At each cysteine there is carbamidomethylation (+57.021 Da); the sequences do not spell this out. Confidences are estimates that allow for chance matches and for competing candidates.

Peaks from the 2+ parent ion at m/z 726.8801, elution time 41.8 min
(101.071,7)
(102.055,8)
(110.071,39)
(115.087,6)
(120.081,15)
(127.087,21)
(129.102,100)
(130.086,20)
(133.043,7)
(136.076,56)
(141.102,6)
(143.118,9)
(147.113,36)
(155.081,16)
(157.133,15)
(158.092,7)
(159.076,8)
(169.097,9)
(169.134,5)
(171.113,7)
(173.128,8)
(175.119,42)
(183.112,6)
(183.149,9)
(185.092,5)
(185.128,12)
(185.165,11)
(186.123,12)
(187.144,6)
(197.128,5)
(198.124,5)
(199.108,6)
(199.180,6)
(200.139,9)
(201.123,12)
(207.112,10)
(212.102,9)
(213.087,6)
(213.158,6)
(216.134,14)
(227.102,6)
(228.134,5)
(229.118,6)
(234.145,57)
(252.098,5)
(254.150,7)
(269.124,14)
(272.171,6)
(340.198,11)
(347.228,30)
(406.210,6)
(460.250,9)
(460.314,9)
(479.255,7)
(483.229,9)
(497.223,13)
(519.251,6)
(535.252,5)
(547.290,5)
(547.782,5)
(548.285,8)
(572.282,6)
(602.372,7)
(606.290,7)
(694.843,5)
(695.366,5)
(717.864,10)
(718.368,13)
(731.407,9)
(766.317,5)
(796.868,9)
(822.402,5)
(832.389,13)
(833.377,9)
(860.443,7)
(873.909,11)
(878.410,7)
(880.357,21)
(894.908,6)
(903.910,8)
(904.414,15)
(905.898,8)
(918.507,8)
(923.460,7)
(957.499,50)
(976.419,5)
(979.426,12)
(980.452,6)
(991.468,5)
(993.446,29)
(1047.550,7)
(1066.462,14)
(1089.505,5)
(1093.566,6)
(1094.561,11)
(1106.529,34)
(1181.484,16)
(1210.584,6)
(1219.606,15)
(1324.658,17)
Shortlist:
#1 KGGYEACNLLLSK	99%
Monoisotopic mass: 1451.7443 Da | Share of listed intensity explained: 44% | Protein match: Transcriptional regulator, LacI family (Moth_0629, Q2RKT1) | Residues: 230-242 | Precursor neutral mass: 1451.746 Da
Marked peaks:
- 102.055: imm(E)
- 129.102: y1-H2O
- 130.086: y1-NH3
- 133.043: imm(C(cam))
- 136.076: imm(Y)
- 147.113: y1
- 169.097: b2-NH3
- 186.123: b2
- 216.134: y2-H2O
- 234.145: y2
- 347.228: y3
- 406.210: b4
- 460.314: y4
- 497.223: b9^2
- 535.252: b5
- 606.290: b6
- 717.864: precursor-H2O^2
- 718.368: precursor-NH3^2
- 766.317: b7
- 880.357: b8
- 918.507: y8
- 976.419: b9-NH3
- 993.446: b9
- 1047.550: y9
- 1089.505: b10-NH3
- 1106.529: b10
- 1219.606: b11
- 1324.658: y12

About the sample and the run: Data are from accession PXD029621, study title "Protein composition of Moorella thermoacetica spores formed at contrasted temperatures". Source organism: Moorella thermoacetica ATCC 39073. Recorded for this sample: strain: ATCC 39073; material: spores; treatment: sporulation at 55 °C; medium: meat liver agar; extract: total spore protein extract. For digestion, trypsin was used. Instrument = Exactive Plus; fragmentation = HCD.